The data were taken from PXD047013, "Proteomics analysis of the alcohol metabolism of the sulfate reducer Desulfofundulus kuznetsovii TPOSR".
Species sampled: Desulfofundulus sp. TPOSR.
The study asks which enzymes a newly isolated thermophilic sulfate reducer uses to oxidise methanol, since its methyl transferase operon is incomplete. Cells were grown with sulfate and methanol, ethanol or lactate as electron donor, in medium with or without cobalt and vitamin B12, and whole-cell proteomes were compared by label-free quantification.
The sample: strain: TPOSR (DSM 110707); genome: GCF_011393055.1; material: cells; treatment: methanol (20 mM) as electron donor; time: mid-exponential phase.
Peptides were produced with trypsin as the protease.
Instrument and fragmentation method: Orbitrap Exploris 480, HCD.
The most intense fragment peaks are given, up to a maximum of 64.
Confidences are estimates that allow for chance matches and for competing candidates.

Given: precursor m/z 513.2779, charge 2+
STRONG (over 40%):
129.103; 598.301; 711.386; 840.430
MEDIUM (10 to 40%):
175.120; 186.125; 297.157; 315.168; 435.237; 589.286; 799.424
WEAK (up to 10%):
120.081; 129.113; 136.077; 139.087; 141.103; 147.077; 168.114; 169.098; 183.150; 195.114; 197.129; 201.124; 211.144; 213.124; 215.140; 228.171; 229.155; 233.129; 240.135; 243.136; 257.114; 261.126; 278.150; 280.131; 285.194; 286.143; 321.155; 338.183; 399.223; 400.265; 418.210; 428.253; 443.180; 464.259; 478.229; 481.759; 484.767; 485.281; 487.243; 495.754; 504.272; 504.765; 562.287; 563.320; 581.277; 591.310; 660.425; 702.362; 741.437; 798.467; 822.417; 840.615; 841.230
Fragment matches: 129.113 imm(R), 136.077 imm(Y), 168.114 b2-H2O, 169.098 b2-NH3, 175.120 y1, 186.125 b2, 215.140 int(EI-CO), 233.129 int(YP-CO), 243.136 int(EI), 261.126 int(YP), 297.157 b3-H2O, 315.168 b3, 321.155 y2-NH3, 338.183 y2, 418.210 y3-NH3, 428.253 b4, 435.237 y3, 484.767 y7++, 504.272 precursor-H2O++, 504.765 precursor-NH3++, 581.277 y4-NH3, 598.301 y4, 711.386 y5, 822.417 y6-H2O, 840.430 y6
Putative peptide: GKEIYPYR
Reliability: firm
Mods: none | Molecular formula: C48H72N12O13 | Calculated monoisotopic mass: 1024.5342 Da | Bond coverage: 7 of 7